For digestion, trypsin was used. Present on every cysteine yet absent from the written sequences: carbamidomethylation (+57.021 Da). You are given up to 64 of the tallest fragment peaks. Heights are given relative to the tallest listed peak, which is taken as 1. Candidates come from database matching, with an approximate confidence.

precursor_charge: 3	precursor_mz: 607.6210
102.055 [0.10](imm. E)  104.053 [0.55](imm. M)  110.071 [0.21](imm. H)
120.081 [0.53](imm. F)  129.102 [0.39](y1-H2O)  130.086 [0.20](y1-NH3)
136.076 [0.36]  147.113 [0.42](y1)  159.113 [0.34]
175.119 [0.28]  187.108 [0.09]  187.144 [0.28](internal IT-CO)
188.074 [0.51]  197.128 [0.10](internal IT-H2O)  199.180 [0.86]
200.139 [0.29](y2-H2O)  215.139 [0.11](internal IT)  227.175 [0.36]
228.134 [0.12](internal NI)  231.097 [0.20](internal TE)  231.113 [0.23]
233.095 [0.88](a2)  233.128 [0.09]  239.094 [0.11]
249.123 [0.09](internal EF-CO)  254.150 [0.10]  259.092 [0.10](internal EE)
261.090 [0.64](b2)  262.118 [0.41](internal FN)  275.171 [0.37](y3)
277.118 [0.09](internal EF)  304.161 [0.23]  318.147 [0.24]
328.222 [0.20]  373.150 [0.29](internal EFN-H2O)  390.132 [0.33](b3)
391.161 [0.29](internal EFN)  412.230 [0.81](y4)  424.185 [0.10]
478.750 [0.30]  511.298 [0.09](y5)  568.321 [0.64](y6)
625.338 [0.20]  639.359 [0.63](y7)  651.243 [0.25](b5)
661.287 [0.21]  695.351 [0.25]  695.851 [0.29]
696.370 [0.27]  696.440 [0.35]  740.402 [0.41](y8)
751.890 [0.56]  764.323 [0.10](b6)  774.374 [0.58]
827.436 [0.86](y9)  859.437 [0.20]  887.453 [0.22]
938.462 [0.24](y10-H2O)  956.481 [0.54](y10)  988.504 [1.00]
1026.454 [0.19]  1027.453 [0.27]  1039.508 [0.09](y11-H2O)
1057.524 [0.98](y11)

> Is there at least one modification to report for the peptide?
No, none to report.

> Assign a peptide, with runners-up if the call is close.
MEEFNITESTAGVHGAK
Certainty: 0.99

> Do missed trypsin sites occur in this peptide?
No site was missed.

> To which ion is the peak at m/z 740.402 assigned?
mz=740.402; ion=y8; description=the last 8 residues (TAGVHGAK), charge 1+

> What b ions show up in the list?
b2, b3, b5 and b6.

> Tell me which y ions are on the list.
y1, y3, y4, y5, y6, y7, y8, y9, y10 and y11.